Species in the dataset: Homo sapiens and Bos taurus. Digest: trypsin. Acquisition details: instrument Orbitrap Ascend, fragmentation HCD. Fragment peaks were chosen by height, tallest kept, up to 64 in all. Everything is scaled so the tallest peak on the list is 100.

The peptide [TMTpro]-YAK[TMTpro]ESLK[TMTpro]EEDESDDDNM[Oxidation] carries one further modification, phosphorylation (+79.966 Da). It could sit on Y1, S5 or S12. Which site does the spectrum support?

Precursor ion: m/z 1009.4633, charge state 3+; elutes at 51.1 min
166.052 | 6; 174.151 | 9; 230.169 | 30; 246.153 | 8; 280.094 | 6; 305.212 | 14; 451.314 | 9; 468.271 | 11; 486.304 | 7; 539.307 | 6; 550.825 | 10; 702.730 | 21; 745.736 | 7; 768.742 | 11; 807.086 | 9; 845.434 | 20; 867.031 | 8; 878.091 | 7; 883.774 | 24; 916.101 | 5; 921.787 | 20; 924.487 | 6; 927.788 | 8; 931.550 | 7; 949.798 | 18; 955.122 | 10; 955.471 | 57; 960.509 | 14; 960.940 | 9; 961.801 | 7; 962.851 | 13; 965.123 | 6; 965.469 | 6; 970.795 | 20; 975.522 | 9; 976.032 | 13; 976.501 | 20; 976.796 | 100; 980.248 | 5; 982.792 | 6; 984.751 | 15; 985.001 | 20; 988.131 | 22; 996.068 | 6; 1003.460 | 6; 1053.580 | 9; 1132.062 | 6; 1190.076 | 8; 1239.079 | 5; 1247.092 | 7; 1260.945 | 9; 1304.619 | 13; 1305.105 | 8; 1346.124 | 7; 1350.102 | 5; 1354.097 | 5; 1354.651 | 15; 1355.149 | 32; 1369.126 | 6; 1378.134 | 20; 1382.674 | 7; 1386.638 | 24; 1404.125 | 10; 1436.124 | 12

Putting the modification on S12 matches b7 2+ at 867.031, b8 2+ at 931.550 and b10 2+ at 1053.580; putting it on S5 does not. b1 at 468.271, b4 2+ at 550.825 and b10 2+ at 1053.580 will fit S12 but will not fit Y1. It is on S12, making the peptide [TMTpro]-YAK[TMTpro]ESLK[TMTpro]EEDES[Phospho]DDDNM[Oxidation].

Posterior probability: 99%
Explained peaks:
166.052 y1
280.094 y2
305.212 whole tag
468.271 b1
486.304 b3 2+
539.307 b2
550.825 b4 2+
867.031 b7 2+
931.550 b8 2+
976.796 p-H3PO4 3+
988.131 p-CH4SO 3+
996.068 b9 2+
1003.460 p-H2O 3+
1053.580 b10 2+